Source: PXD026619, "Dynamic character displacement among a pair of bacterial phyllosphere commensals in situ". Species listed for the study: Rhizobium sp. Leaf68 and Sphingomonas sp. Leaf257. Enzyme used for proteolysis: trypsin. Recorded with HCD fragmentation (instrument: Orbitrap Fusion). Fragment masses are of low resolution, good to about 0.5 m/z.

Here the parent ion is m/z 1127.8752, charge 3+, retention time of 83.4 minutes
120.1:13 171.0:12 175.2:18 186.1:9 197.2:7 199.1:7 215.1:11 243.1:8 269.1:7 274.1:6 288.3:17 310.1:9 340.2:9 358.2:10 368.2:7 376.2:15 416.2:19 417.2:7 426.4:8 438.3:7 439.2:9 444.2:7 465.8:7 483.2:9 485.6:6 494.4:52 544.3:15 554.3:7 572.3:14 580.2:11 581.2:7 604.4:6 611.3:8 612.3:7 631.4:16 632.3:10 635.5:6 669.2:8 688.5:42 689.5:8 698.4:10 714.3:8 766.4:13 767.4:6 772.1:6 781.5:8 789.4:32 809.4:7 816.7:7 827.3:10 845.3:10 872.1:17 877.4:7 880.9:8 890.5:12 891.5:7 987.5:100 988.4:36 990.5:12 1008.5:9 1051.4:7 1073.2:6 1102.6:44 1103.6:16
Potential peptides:
  LTLEDGSEYGPTGQLDFAGQTVDPTTGSQQLR: probable, 90%
Mods: none
Mass error: +0.9 ppm
Explained intensity: 65%
Observed mass: 3380.604 Da
Residues the ladder does not order: L1-T2, L3-D5, G6-E8, G10-V22
What each peak is:
y(1): 175.2
y(2): 288.3
y(3): 416.2
y(4): 544.3
y(5): 631.4
y(6): 688.5
y(7): 789.4
y(8): 890.5
y(9): 987.5
y(9)(2+): 494.4
y(10): 1102.6
b(2): 215.1
b(5): 572.3
b(8): 845.3
b(9): 1008.5
b(2)-H2O: 197.2
b(3)-H2O: 310.1
b(4)-H2O: 439.2
b(5)-H2O: 554.3
b(6)-H2O: 611.3
b(7)-H2O: 698.4
b(9)-H2O: 990.5
immonium F: 120.1
y(3) isotope: 417.2
y(6) isotope: 689.5
y(8) isotope: 891.5
y(9) isotope: 988.4
y(10) isotope: 1103.6